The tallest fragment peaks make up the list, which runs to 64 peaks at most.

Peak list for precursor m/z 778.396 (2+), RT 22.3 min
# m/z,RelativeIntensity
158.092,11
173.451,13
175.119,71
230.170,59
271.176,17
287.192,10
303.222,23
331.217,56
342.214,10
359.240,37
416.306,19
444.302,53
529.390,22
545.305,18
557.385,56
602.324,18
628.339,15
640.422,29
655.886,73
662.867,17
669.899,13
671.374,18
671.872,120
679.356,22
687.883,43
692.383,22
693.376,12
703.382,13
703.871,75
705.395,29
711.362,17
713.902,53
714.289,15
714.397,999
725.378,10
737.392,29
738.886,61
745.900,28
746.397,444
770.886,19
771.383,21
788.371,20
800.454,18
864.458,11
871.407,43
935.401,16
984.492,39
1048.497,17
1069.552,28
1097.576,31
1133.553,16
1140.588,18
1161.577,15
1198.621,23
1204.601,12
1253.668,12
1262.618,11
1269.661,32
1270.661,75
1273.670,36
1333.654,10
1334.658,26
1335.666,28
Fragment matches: 175.119 y1 +R; 359.240 y3 +AL; 545.305 y5 +GE; 331.217 b1 +(+229.16)-T; 444.302 b2 +L; 557.385 b3 +L; 864.458 b5 +M(+15.99)C(+57.02); 158.092 y1-NH3; 271.176 y2-NH3; 342.214 y3-NH3; 628.339 y6-CH4SO; 788.371 y7-CH4SO; 935.401 y8-CH4SO; 1048.497 y9-CH4SO; 1161.577 y10-CH4SO; 640.422 b4-CH4SO; 800.454 b5-CH4SO; 1133.553 b8-CH4SO; 303.222 a1; 416.306 a2; 529.390 a3; 746.397 prec-CH4SO 2+; 230.170 intact tag
Call: (+229.16)-TLLM(+15.99)C(+57.02)M(+15.99)GEALR
Confidence in the match: 90%
Mods: a TMT 6/10/11-plex tag on the N-terminus, oxidation on M4, carbamidomethylation on C5 and oxidation on M6
Chemical formula: C61[13C]4H115N16[15N]O20S3
Calculated monoisotopic mass: 1554.7771 Da
Residues the ladder does not order: M4-C5, G7-E8, A9-L10

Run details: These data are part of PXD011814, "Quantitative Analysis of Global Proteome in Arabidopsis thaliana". Organism of origin: Arabidopsis thaliana. Recorded for this sample: material: seedling. Proteins were proteolysed with trypsin. Acquisition: HCD on Q Exactive.